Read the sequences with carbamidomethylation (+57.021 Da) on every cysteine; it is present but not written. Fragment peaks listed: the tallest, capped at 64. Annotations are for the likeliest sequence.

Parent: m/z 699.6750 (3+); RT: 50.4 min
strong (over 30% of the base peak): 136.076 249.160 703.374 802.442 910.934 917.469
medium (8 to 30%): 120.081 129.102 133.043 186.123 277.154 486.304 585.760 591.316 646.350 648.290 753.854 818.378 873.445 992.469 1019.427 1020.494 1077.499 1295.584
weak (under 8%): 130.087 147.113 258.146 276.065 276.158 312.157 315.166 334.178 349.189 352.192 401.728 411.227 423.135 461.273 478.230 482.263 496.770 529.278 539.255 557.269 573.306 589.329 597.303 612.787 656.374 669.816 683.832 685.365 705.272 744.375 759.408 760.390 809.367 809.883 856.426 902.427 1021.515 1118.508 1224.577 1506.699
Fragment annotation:
120.081,Imm-F
129.102,y(1)-H2O
130.087,y(1)-NH3
133.043,Imm-C(cam)
136.076,Imm-Y
147.113,y(1)
186.123,int. GK
249.160,a(2)
258.146,y(2)-H2O
276.065,int. CD
276.158,y(2)
277.154,b(2)
315.166,y(7)-NH3²⁺
334.178,b(3)
349.189,int. YGK
352.192,y(8)²⁺
401.728,y(9)²⁺
423.135,int. FCD
461.273,y(4)
478.230,int. YGKE
539.255,y(11)²⁺
573.306,b(5)-H2O
589.329,y(6)
591.316,b(5)
612.787,y(12)²⁺
646.350,y(7)
648.290,b(11)²⁺
669.816,y(13)²⁺
685.365,y(8)-H2O
703.374,y(8)
705.272,int. PANFCD
753.854,y(15)²⁺
759.408,b(7)
802.442,y(9)
809.367,y(16)-H2O²⁺
809.883,b(16)-H2O²⁺
818.378,y(16)²⁺
856.426,b(8)-NH3
873.445,b(8)
902.427,b(18)-H2O²⁺
910.934,y(18)²⁺
917.469,y(10)
992.469,y(19)²⁺
1077.499,y(11)
1224.577,y(12)
1295.584,b(11)
1506.699,y(15)
Candidate peptides:
- LYGKEPANFCDVGGGAGKEK (prob. 0.99)
Modifications: only the fixed ones; Chemical formula: C91H141N25O30S; Calculated mass: 2095.9997 Da; Share of listed intensity explained: 87%; Cleavages seen: 16 of 19; Neutral mass: 2096.003 Da; Stretches of unproven order: P6-A7, G15-A16, G17-K18

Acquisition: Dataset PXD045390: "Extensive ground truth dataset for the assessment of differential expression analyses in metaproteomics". The digestion used trypsin. MS2 spectra: HCD, acquired on Orbitrap Exploris 480.